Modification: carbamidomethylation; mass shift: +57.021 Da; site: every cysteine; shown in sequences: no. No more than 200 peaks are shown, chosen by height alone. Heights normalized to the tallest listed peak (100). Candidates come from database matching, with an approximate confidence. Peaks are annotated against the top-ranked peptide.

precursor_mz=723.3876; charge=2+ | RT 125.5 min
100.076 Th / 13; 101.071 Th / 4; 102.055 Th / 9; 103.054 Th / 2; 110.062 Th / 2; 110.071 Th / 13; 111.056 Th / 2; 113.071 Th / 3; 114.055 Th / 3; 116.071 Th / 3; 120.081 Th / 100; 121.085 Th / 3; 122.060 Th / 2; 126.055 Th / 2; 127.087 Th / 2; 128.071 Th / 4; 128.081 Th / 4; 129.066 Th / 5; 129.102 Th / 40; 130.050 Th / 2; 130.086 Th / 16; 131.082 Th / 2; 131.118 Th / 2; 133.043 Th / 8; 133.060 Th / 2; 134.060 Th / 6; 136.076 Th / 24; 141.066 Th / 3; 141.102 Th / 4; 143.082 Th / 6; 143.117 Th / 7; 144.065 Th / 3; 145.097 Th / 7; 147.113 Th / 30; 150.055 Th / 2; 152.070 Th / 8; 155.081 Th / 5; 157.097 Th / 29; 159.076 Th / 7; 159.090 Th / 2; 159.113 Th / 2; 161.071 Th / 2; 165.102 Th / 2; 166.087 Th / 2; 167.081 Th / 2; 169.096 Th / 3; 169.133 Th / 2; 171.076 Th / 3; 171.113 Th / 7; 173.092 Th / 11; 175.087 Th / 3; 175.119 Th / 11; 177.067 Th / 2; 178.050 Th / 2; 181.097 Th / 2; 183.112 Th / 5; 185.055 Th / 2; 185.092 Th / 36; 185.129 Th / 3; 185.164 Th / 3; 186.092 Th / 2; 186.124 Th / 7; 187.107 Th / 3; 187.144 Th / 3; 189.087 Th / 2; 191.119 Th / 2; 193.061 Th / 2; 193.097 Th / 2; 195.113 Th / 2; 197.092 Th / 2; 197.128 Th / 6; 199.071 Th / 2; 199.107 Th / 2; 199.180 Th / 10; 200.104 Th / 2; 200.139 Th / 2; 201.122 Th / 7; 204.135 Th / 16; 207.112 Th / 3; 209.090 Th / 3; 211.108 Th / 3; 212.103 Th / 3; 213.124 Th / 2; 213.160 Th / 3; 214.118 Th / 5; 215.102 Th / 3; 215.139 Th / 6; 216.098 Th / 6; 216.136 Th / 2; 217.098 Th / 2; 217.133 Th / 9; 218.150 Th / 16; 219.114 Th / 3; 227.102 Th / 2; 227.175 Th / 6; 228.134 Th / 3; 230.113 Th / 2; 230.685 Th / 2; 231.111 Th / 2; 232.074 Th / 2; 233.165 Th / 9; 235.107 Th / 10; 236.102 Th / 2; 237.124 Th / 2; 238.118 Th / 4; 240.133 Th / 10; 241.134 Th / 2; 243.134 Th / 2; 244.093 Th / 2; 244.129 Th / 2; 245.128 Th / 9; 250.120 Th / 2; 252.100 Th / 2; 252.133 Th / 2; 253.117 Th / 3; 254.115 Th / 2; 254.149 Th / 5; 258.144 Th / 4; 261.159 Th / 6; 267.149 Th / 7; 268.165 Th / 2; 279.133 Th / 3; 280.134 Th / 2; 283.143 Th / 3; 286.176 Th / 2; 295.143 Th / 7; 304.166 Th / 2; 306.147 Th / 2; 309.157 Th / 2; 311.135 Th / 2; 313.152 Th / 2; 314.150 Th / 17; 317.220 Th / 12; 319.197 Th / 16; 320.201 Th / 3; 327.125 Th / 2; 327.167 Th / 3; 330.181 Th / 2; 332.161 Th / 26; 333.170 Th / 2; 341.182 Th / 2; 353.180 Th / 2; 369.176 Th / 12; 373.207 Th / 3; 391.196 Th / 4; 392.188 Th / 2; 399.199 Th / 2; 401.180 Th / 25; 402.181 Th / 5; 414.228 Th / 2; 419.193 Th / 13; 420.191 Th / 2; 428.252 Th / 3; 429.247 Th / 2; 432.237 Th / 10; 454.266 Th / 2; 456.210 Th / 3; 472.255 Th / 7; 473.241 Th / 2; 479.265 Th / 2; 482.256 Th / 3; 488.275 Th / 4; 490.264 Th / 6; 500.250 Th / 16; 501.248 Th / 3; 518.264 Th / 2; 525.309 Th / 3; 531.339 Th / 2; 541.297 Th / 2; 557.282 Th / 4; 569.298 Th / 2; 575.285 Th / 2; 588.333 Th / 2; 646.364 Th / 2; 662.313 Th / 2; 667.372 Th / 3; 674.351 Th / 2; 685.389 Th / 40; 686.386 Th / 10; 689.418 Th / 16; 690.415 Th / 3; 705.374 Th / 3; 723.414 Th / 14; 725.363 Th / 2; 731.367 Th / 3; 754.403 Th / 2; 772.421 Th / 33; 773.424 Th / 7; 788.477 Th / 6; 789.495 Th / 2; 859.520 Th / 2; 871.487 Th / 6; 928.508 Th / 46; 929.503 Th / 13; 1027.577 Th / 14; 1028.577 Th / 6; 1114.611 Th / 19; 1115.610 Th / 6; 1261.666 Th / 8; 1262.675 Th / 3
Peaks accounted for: y1 +K = 147.113, y2 +G = 204.135, y3 +L = 317.220, y6 +GVD = 588.333, y7 +P = 685.389, y8 +S = 772.421, y9 +V = 871.487, y10 +G = 928.508, y11 +V = 1027.577, y12 +S = 1114.611, b2 +SP = 185.092, b3 +F = 332.161, b4 +S = 419.193, b5 +V = 518.264, b6 +G = 575.285, b7 +V = 674.351, y1-H2O = 129.102, y1-NH3 = 130.086, y2-H2O = 186.124, y2-NH3 = 187.107, y7-H2O = 667.372, y8-H2O = 754.403, b2-H2O = 167.081, b3-H2O = 314.150, b4-H2O = 401.180, b5-H2O = 500.250, a2 = 157.097, a3 = 304.166, a4 = 391.196, a5 = 490.264, internal PG-CO = 127.087, internal LG-CO = 143.117, internal PG = 155.081, internal LG = 171.113, internal FS-CO = 207.112, internal VD = 215.102, internal FS-H2O = 217.098, internal PF-CO = 217.133, internal FS = 235.107, internal SVG = 244.129, internal PF = 245.128, internal PGV = 254.149, internal GVSP = 341.182, internal PGVD = 369.176, F immonium = 120.081, F immonium 13C = 121.085, b4-H2O 13C = 402.181, b5-H2O 13C = 501.248, y7 13C = 686.386, y8 13C = 773.424, y11 13C = 1028.577, y12 13C = 1115.610
Plausible peptides:
1) SPFSVGVSPGVDLGK, very high
Share of listed intensity explained: 54%
Cleavages seen: 11 of 14
Protein's organism: Taeniopygia guttata

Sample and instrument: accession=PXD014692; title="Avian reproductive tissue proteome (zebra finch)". In terms of species, the sample is from Taeniopygia guttata. Sample details: run type: fraction series; extract: RIPA buffer protein extract, SDS-PAGE in-gel tryptic digest. Digestion of the proteins employed trypsin. The peptide ions were fragmented by HCD; the mass spectrometer was Q Exactive.